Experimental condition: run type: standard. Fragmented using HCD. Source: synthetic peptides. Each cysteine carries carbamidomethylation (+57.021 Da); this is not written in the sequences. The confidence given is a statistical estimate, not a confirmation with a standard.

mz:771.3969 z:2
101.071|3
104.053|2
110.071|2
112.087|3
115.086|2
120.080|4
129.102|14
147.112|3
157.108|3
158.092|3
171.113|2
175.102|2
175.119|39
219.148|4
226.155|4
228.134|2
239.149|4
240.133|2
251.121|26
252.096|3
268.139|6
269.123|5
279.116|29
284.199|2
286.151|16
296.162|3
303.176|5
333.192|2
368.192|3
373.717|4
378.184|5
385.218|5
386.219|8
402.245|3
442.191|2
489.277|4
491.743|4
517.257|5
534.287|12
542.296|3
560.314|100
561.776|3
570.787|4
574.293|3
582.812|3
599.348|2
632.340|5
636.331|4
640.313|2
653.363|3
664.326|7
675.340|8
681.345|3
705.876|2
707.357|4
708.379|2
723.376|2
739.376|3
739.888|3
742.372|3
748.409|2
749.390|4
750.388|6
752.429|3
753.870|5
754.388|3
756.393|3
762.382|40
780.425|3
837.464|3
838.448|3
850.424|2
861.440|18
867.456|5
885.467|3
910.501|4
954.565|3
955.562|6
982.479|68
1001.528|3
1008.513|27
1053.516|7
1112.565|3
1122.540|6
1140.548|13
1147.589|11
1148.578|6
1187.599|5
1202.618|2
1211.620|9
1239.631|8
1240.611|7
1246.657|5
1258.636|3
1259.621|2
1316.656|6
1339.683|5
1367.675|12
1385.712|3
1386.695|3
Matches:
1. MFVRFVSDASVQR: 99%
PTMs: none
Monoisotopic mass: 1540.7820 Da
Error: -1.8 ppm
Cleavages seen: 12 of 12
Residues whose order the peaks leave open: none
Marked peaks: y5+ = 560.314; b8+ = 982.479; y1+ = 175.119; b2+ = 279.116; y9+ = 1008.513; a2+ = 251.121; y8+ = 861.440; y2-NH3+ = 286.151; b10+ = 1140.548; b12+ = 1367.675; b4+ = 534.287; y10-NH3+ = 1147.589; y6+ = 675.340; b9+ = 1053.516; b5-NH3+ = 664.326; b10-H2O+ = 1122.540; y11-NH3+ = 1246.657; a12+ = 1339.683; b4-NH3+ = 517.257; b3+ = 378.184; b7+ = 867.456; y3-NH3+ = 385.218; y2+ = 303.176; y11++ = 632.340; immonium F = 120.080; y4+ = 489.277; b8++ = 491.743; y1-H2O+ = 157.108; b10-H2O++ = 561.776; y10++ = 582.812; b6+ = 780.425; y1-NH3+ = 158.092; immonium R-NH3 = 112.087; y10-NH3++ = 574.293; a6+ = 752.429; y3+ = 402.245; immonium Q = 101.071; immonium M = 104.053; y12++ = 705.876; b7-NH3+ = 850.424; int(VQ) = 228.134